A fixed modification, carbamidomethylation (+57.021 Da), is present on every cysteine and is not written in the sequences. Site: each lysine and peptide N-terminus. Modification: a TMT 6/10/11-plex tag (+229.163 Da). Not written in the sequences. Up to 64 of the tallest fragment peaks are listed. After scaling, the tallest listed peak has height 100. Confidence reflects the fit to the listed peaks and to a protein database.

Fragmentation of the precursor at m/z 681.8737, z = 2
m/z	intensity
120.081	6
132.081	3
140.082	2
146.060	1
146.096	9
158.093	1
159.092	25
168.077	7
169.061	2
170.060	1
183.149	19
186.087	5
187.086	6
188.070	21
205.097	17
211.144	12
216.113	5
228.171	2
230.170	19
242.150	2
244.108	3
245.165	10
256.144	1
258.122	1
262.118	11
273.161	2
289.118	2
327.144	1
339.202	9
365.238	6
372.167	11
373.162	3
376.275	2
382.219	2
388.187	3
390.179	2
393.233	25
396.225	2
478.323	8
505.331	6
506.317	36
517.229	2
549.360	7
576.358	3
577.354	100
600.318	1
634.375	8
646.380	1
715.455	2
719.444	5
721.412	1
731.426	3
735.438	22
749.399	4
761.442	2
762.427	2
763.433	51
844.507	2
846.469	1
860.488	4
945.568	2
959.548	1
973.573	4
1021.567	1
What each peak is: [(158.093, "int(QG-CO)"), (159.092, "W immonium"), (183.149, "int(PL-CO)"), (186.087, "int(QG)"), (187.086, "y1-H2O"), (205.097, "y1"), (211.144, "int(PL)"), (230.170, "intact tag"), (242.150, "int(LQ)"), (244.108, "y2-H2O"), (258.122, "int(AW)"), (262.118, "y2"), (339.202, "int(PLQ)"), (365.238, "a1"), (372.167, "y3-H2O"), (390.179, "y3"), (393.233, "b1"), (396.225, "int(PLQG)"), (478.323, "a2"), (506.317, "b2"), (549.360, "a3"), (577.354, "b3"), (600.318, "y5"), (735.438, "a4"), (763.433, "b4"), (860.488, "b5"), (973.573, "b6")]
ID: YIAWPLQGW
Chance of being right: 99%
Mods: only the fixed ones
Molecular formula: C66[13C]4H96N13[15N]O14
Calculated mass: 1361.7335 Da
Precursor mass error: -0.5 ppm
Matched intensity: 76%
Protein match: Glutathione S-transferase class-mu 26 kDa isozyme (P08515)
Position in protein: 198-206
Taxon: Schistosoma japonicum
Neutral mass: 1361.733 Da

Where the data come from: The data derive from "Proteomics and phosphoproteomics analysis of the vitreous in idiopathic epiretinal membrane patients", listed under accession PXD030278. The origin of the sample is Homo sapiens. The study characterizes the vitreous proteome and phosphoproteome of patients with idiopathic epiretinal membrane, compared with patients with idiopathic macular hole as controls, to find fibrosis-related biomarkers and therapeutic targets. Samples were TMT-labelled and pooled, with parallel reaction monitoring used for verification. Sample conditions: material: vitreous humor. Digested with trypsin. Instrument = Orbitrap Exploris 480; fragmentation = HCD.